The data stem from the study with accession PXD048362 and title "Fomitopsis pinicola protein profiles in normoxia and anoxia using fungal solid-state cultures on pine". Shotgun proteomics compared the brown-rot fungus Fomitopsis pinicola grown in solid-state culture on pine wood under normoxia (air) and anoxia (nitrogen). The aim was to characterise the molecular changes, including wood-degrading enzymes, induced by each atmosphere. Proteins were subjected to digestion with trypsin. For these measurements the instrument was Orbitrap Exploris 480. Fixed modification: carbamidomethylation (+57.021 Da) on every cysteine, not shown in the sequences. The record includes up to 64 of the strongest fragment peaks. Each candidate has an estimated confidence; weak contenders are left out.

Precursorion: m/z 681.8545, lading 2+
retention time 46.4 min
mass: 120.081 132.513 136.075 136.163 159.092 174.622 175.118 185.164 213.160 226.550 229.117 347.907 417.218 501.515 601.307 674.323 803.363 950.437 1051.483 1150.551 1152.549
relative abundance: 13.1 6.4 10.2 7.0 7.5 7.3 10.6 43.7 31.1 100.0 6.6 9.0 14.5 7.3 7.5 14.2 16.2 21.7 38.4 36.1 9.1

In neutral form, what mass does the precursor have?
The expression (m/z − 1.00728) × 2 evaluates to 1361.694 Da.

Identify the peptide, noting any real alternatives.
1. LVVTFEQEGQGR (0.99)

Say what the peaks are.
a_2 = 185.16; y_9 = 1051.48; y_10 = 1150.55; b_2 = 213.16; y_8 = 950.44; y_7 = 803.36; y_4 = 417.22; y_6 = 674.32; F immonium = 120.08; y_1 = 175.12

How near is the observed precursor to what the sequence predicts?
The error is +0.4 ppm relative to the theoretical m/z of 681.8542.